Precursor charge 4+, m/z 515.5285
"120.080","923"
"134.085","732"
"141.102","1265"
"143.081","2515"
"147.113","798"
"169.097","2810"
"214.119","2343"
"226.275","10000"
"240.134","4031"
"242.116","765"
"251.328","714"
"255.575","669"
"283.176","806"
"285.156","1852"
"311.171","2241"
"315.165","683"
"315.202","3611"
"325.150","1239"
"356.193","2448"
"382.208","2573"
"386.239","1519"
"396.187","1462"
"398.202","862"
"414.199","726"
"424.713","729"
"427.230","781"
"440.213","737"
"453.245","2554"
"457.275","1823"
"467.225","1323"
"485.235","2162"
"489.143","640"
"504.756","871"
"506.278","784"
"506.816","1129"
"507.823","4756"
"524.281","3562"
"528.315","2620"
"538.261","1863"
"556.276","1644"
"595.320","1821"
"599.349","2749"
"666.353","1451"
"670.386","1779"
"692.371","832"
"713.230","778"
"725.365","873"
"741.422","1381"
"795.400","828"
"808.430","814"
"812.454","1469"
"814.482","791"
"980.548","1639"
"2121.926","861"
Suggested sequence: EAAAAAAPAAAAAAPAAAAAAAAPAK, probability 0.99
Mods: none
Monoisotopic mass: 2058.0858 Da
Precursor error: -0.4 ppm
Intensity explained: 49%
Protein match: tRNA-binding domain-containing protein (CHLRE_03g145967v5, A0A2K3DVD7)
Organism: Chlamydomonas reinhardtii
Measured neutral mass: 2058.085 Da
Annotated peaks: 240.134 -> internal AAP, 315.202 -> y3, 599.349 -> y7, 528.315 -> y6, 382.208 -> internal PAAAA, 453.245 -> internal PAAAAA, 214.119 -> internal AAA, 311.171 -> internal AAAP, 485.235 -> b6, 538.261 -> b7-H2O, 285.156 -> internal AAAA, 457.275 -> y5, 670.386 -> y8, 556.276 -> b7, 980.548 -> y12, 386.239 -> y4, 812.454 -> y10, 396.187 -> b5-H2O, 741.422 -> y9, 467.225 -> b6-H2O, 325.150 -> b4-H2O, 795.400 -> b10, 147.113 -> y1, 414.199 -> b5

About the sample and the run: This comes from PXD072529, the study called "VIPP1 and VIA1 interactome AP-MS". Species in the dataset: Synechocystis sp. PCC 6803 and Chlamydomonas reinhardtii. Sample conditions: extract: co-immunoprecipitation eluate, in-gel trypsin digest. The proteins had been digested by trypsin. Fragmentation method: HCD.